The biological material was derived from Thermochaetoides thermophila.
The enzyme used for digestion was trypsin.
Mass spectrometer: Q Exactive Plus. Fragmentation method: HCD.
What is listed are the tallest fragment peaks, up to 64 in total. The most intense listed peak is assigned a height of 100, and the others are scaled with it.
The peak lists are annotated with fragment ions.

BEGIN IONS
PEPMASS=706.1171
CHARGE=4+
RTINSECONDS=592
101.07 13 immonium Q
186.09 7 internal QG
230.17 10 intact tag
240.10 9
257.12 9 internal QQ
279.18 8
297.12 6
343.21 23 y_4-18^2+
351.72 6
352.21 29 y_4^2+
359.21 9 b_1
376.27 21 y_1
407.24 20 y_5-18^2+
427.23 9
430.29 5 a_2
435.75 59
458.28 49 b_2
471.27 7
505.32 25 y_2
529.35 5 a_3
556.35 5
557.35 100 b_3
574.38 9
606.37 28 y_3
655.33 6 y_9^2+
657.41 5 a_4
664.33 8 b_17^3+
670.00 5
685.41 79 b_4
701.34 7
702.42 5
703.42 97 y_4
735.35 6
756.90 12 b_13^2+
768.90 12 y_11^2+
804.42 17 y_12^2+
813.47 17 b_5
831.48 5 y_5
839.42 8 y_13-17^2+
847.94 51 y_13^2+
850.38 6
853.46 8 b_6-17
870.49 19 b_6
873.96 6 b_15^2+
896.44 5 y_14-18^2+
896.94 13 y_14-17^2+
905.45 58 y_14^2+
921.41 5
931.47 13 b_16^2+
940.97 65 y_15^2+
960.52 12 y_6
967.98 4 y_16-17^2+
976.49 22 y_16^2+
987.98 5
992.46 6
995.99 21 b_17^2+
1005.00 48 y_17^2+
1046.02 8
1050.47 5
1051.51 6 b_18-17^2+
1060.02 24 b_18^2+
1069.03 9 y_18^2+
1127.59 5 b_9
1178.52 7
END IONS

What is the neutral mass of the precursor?
2820.439 Da. Working: subtract the proton mass 1.00728 from the m/z, then multiply by 4.

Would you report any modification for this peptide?
Yes, modified as follows: a TMT 6/10/11-plex tag on the N-terminus and a TMT 6/10/11-plex tag on K22.

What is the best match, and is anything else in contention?
[+229.1629]-EVVQQGAADSAARPHDEQPTEK[+229.1629] (confidence 0.99)

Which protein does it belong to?
Oligopeptide transporter protein (CTHT_0074600, G0SI59, Chaetomium thermophilum), residues 5 to 26.